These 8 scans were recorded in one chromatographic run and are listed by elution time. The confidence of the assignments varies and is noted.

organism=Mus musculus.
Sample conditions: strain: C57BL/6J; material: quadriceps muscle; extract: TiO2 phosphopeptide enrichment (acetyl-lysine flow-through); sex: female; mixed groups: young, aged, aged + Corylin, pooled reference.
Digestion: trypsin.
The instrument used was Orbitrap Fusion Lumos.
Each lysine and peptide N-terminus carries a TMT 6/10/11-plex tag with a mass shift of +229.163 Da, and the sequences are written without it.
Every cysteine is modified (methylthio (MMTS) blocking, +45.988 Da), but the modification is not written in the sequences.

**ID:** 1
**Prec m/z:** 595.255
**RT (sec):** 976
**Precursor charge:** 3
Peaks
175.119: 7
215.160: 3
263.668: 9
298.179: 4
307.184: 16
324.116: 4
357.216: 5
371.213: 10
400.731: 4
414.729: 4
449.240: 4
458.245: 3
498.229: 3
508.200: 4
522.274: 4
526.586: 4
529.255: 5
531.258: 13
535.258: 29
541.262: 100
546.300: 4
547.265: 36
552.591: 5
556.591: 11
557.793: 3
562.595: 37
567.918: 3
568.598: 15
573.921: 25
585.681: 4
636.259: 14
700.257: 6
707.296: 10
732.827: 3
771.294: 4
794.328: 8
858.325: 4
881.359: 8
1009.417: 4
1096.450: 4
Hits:
#1 RAS[Phospho]SQSSAGAM[Oxidation]TCR	0.80
#2 RASS[Phospho]QSSAGAM[Oxidation]TCR	0.15
Annotation (top candidate):
| m/z | ion |
|---|---|
| 562.595 | precursor-H3PO4+++ |
| 573.921 | precursor-CH4SO+++ |
| 307.184 | b4-H3PO4++ |
| 636.259 | y6-CH4SO+ |
| 371.213 | b5-H3PO4++ |
| 707.296 | y7-CH4SO+ |
| 263.668 | b3-H3PO4++ |
| 794.328 | y8-CH4SO+ |
| 881.359 | y9-CH4SO+ |
| 175.119 | y1+ |
| 700.257 | y6+ |
| 858.325 | y8+ |
| 508.200 | y4-CH4SO+ |
| 771.294 | y7+ |
| 1009.417 | y10-CH4SO+ |
| 522.274 | b9-H3PO4++ |
| 1096.450 | y11-CH4SO+ |
| 324.116 | y2+ |
| 414.729 | b6-H3PO4++ |
| 557.793 | b10-H3PO4++ |
| 458.245 | b7-H3PO4++ |
| 498.229 | b7-H2O++ |

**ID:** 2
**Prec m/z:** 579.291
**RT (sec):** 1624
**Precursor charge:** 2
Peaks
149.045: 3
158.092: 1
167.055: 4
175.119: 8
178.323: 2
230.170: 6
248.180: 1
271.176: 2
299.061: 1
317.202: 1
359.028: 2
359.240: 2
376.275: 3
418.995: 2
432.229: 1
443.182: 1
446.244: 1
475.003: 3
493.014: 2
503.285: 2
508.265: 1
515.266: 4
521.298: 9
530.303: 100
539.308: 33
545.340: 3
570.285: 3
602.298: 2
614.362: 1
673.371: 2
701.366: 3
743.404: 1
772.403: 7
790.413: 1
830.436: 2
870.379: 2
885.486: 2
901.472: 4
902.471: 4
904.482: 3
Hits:
#1 SES[Phospho]SVALR	0.98
Elemental formula: C42[13C]4H82N12[15N]O19P | Intensity explained: 63% | Order not fixed by the main ion series: S4-V5
Annotation:
| m/z | ion |
|---|---|
| 530.303 | precursor-H3PO4++ |
| 175.119 | y1+ |
| 772.403 | b6-H3PO4+ |
| 230.170 | intact tag |
| 515.266 | b3-H3PO4+ |
| 701.366 | b5-H3PO4+ |
| 570.285 | precursor-H2O++ |
| 545.340 | y5+ |
| 359.240 | y3+ |
| 602.298 | b4-H3PO4+ |
| 885.486 | b7-H3PO4+ |
| 271.176 | y2-NH3+ |
| 870.379 | b6+ |
| 158.092 | y1-NH3+ |
| 446.244 | b2+ |
| 317.202 | b1+ |
| 614.362 | y6-H3PO4+ |
| 743.404 | y7-H3PO4+ |

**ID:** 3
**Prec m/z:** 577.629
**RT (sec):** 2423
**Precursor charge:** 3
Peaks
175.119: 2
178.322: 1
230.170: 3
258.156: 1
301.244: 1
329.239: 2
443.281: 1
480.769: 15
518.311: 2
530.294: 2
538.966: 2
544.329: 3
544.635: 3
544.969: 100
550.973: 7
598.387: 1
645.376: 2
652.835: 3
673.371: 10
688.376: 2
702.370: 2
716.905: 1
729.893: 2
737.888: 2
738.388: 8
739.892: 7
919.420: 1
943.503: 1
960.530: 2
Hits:
#1 VNTEPCVKT[Phospho]R	0.99
Elemental formula: C64[13C]8H126N17[15N]2O23PS2 | Intensity explained: 79% | Order not fixed by the main ion series: P5-C6, V7-K8
Annotation:
| m/z | ion |
|---|---|
| 544.969 | precursor-H3PO4+++ |
| 480.769 | y6-H3PO4++ |
| 673.371 | b4+ |
| 652.835 | y9-H3PO4++ |
| 230.170 | intact tag |
| 544.329 | b3+ |
| 729.893 | b9-H3PO4++ |
| 960.530 | y6-H3PO4+ |
| 645.376 | a4+ |
| 688.376 | b8++ |
| 329.239 | b1+ |
| 175.119 | y1+ |
| 443.281 | b2+ |
| 301.244 | a1+ |
| 919.420 | b6+ |
| 258.156 | y2-H3PO4+ |

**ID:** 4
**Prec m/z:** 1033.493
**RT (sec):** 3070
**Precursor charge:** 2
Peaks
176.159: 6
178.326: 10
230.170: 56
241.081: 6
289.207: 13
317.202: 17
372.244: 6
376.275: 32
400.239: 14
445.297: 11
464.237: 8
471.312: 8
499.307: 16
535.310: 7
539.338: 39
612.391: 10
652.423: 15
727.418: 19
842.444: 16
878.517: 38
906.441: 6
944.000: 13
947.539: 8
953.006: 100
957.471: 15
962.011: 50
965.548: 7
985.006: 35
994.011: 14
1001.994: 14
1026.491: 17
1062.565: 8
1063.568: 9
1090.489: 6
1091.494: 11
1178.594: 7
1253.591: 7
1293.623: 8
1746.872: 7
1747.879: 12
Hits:
#1 SM[Oxidation]VLDDDS[Phospho]PEIYK	0.99
Elemental formula: C81[13C]8H143N16[15N]2O33PS | Intensity explained: 50% | Order not fixed by the main ion series: V3-D6, D7-S8, P9-E10
Annotation:
| m/z | ion |
|---|---|
| 230.170 | intact tag |
| 539.338 | y2+ |
| 878.517 | y5+ |
| 376.275 | y1+ |
| 727.418 | b5-CH4SO+ |
| 317.202 | b1+ |
| 499.307 | b3-CH4SO+ |
| 842.444 | b6-CH4SO+ |
| 957.471 | b7-CH4SO+ |
| 652.423 | y3+ |
| 400.239 | b2-CH4SO+ |
| 289.207 | a1+ |
| 612.391 | b4-CH4SO+ |
| 1063.568 | y7-H3PO4+ 13C |
| 464.237 | b2+ |
| 1062.565 | y7-H3PO4+ |
| 947.539 | y6-H3PO4+ |
| 535.310 | a3+ |
| 1090.489 | b8-H3PO4+ |
| 906.441 | b6+ |

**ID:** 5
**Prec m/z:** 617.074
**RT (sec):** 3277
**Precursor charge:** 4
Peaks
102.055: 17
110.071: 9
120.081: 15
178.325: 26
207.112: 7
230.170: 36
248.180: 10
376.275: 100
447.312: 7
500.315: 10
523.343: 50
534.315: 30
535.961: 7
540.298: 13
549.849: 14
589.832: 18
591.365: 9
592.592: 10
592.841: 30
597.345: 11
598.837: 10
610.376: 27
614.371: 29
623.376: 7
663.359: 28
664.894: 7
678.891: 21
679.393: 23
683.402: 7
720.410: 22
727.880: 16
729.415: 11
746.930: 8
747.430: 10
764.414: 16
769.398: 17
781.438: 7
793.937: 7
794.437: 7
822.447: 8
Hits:
#1 KLS[Phospho]ETVEETEGNSFK	0.55
#2 KLSET[Phospho]VEETEGNSFK	0.40
Annotation (top candidate):
| m/z | ion |
|---|---|
| 376.275 | y1+ |
| 523.343 | y2+ |
| 230.170 | intact tag |
| 614.371 | b7-H3PO4++ |
| 663.359 | b7++ |
| 610.376 | y3+ |
| 679.393 | b8-H3PO4++ 13C |
| 678.891 | b8-H3PO4++ |
| 589.832 | b6-H2O++ |
| 102.055 | immonium E |
| 769.398 | b9-H2O++ |
| 727.880 | b8++ |
| 764.414 | y5-NH3+ |
| 120.081 | immonium F |
| 549.849 | b6-H3PO4++ |
| 540.298 | b5-H2O++ |
| 729.415 | b9-H3PO4++ |
| 598.837 | b6++ |
| 500.315 | b5-H3PO4++ |
| 822.447 | b11-H3PO4++ |
| 794.437 | b10-H3PO4++ 13C |
| 781.438 | y5+ |
| 793.937 | b10-H3PO4++ |

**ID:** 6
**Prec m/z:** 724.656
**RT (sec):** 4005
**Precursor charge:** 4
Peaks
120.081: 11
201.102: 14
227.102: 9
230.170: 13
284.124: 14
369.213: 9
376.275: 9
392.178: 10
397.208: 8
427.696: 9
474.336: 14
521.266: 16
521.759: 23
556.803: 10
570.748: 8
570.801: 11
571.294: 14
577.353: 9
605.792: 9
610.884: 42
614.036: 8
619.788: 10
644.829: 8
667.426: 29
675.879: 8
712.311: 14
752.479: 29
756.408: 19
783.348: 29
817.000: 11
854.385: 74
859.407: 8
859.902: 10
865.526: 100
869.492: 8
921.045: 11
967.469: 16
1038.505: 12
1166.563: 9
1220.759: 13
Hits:
#1 SVS[Phospho]EAALAQPEGLLGTDTLKK	0.65
#2 S[Phospho]VSEAALAQPEGLLGTDTLKK	0.30
Annotation (top candidate):
| m/z | ion |
|---|---|
| 865.526 | y12++ |
| 854.385 | b6+ |
| 610.884 | y7++ |
| 667.426 | y8++ |
| 783.348 | b5+ |
| 752.479 | y10++ |
| 756.408 | b6-H3PO4+ |
| 967.469 | b7+ |
| 284.124 | int PEG |
| 474.336 | y4++ |
| 712.311 | b4+ |
| 1220.759 | y7+ |
| 230.170 | intact tag |
| 1038.505 | b8+ |
| 817.000 | y11++ |
| 921.045 | y13-NH3++ |
| 577.353 | y12+++ |
| 376.275 | y1+ |
| 227.102 | int PE |
| 1166.563 | b9+ |
| 869.492 | b7-H3PO4+ |
| 397.208 | int PEGL |

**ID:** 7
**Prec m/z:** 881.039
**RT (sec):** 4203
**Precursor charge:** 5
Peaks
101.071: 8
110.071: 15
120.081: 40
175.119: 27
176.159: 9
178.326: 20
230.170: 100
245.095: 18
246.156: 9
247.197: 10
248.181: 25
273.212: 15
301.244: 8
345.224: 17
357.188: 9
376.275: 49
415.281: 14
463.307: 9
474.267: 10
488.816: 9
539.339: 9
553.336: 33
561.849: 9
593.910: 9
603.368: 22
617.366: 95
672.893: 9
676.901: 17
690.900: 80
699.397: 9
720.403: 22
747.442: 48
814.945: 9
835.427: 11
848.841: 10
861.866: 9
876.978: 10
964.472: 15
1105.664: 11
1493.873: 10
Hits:
#1 KIEFEQFLPMMQAISNNKDQGGY[Phospho]EDFVEGLR	0.60
#2 KIEFEQFLPMMQAIS[Phospho]NNKDQGGYEDFVEGLR	0.25
Annotation (top candidate):
| m/z | ion |
|---|---|
| 230.170 | intact tag |
| 617.366 | b6++ |
| 690.900 | b7++ |
| 747.442 | b8++ |
| 120.081 | immonium F |
| 553.336 | b5++ |
| 175.119 | y1+ |
| 720.403 | y6+ |
| 345.224 | y3+ |
| 964.472 | y8+ |
| 415.281 | b3++ |
| 1105.664 | b5+ |
| 835.427 | y7+ |
| 1493.873 | b8+ |
| 474.267 | y4+ |
| 488.816 | b4++ |
| 101.071 | immonium Q |

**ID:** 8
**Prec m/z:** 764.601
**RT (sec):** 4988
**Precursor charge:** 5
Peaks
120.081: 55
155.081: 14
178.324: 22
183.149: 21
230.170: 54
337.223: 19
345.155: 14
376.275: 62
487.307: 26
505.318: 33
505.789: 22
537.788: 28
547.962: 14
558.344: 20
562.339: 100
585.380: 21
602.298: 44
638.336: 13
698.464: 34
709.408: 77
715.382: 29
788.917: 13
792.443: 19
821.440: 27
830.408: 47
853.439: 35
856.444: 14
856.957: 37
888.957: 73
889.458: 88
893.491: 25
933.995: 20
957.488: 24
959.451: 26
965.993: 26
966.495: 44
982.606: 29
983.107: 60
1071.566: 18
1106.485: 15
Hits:
#1 NEEIDEM[Oxidation]IKEAPGPINFTVFLTM[Oxidation]FGEK	0.99
Elemental formula: C164[13C]12H275N34[15N]3O52S2 | Intensity explained: 71% | Order not fixed by the main ion series: N1-E3, I8-K9, P12-G13, P14-L21
Annotation:
| m/z | ion |
|---|---|
| 562.339 | y3+ |
| 889.458 | b11++ 13C |
| 709.408 | y4+ |
| 888.957 | b11++ |
| 376.275 | y1+ |
| 120.081 | immonium F |
| 230.170 | intact tag |
| 830.408 | b5+ |
| 602.298 | b3+ |
| 966.495 | b13++ 13C |
| 853.439 | b10++ |
| 505.318 | y2+ |
| 715.382 | b4+ |
| 965.993 | b13++ |
| 959.451 | b6+ |
| 487.307 | y2-H2O+ |
| 893.491 | y6-CH4SO+ |
| 957.488 | y6+ |
| 558.344 | int KEA |
| 792.443 | y5-CH4SO+ |
| 1106.485 | b7+ |
| 155.081 | int PG |
| 856.444 | y5+ |
| 788.917 | b9++ |